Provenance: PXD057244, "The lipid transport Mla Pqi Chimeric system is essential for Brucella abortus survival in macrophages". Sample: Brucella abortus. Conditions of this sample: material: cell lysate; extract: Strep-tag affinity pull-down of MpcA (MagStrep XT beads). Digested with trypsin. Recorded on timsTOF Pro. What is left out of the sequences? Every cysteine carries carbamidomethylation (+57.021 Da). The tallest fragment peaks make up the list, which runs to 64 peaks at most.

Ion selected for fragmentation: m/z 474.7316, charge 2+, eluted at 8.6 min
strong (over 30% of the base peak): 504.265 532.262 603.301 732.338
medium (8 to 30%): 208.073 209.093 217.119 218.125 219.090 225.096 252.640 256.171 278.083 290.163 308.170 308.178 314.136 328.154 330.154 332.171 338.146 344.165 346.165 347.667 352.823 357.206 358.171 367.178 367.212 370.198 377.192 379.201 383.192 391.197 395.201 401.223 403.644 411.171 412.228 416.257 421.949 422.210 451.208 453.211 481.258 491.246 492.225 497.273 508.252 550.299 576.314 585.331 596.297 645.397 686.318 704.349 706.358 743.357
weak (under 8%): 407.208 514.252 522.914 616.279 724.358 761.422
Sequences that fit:
* SHGIHAEPT, probability 0.95
Elemental formula: C40H61N13O14
Mass error: +2.7 ppm
Explained intensity: 41%
Source protein: Adenylosuccinate lyase (purB, Q57DQ7)
Protein positions: 143-151
Protein's organism: Brucella abortus
Cleavage: one end was not made by the enzyme
Residues whose order the peaks leave open: S1-H2, G3-I4, P8-T9
Matched peaks:
732.338 b7
603.301 b6
532.262 b5
504.265 a5
308.170 int. HGI
395.201 b4
225.096 b2
377.192 b4-H2O
706.358 y7-H2O
328.154 y3-H2O
422.210 y8-H2O++
217.119 y2
346.165 y3
704.349 a7
338.146 int. HAE
514.252 b5-H2O
724.358 y7